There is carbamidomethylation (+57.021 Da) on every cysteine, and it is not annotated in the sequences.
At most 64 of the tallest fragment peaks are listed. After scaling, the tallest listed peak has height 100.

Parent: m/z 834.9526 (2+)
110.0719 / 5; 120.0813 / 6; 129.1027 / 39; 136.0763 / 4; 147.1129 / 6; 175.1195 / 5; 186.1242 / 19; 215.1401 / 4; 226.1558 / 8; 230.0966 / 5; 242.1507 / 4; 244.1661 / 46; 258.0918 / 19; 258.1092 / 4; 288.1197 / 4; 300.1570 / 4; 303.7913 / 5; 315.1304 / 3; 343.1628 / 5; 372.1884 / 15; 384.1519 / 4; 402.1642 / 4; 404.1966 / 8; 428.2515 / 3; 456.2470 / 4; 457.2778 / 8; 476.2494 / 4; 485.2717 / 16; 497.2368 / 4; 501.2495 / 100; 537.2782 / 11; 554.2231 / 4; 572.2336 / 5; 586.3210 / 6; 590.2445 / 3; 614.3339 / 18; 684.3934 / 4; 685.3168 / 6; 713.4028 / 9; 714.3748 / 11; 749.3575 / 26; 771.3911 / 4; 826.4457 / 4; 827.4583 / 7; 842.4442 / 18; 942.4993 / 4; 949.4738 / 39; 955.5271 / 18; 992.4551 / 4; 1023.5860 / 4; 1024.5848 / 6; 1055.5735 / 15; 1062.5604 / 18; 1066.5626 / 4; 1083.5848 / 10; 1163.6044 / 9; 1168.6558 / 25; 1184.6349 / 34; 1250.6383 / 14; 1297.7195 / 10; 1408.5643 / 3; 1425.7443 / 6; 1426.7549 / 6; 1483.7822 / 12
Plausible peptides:
#1 GKGEITQLEVIPCPK, probability 99%
Modified residues: only the fixed ones; Molecular formula: C73H125N19O23S; Monoisotopic mass: 1667.8916 Da; Explained intensity: 70%; Bonds covered: 13 of 14; From protein: NPC intracellular cholesterol transporter 2-like (LOC116295019, A0A6P8HQC9); Protein positions: 32-46; Measured neutral mass: 1667.891 Da; Peptide ends: one end was not made by the enzyme
Peak annotations:
129.1027 → y1-H2O
147.1129 → y1
186.1242 → b2
215.1401 → internal IT
226.1558 → y2-H2O
230.0966 → internal PC-CO
242.1507 → internal QL
244.1661 → y2
258.0918 → internal PC
300.1570 → internal GEI
372.1884 → b4
404.1966 → y3
428.2515 → internal KGEI
457.2778 → a5
485.2717 → b5
501.2495 → y4
586.3210 → b6
614.3339 → y5
713.4028 → y6
714.3748 → b7
826.4457 → precursor-NH3++
827.4583 → b8
842.4442 → y7
955.5271 → y8
1055.5735 → b10
1066.5626 → y9-NH3
1083.5848 → y9
1168.6558 → b11
1184.6349 → y10
1297.7195 → y11
1425.7443 → b13
1426.7549 → y12
1483.7822 → y13

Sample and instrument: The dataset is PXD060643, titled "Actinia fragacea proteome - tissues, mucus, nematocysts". Organism: Actinia fragacea. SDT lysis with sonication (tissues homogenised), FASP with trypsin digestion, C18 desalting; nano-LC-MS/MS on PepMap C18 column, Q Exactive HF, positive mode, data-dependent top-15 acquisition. Sample conditions: extract: SDT buffer protein extract, trypsin digest. Proteins were proteolysed with trypsin. Acquired on Q Exactive HF with HCD.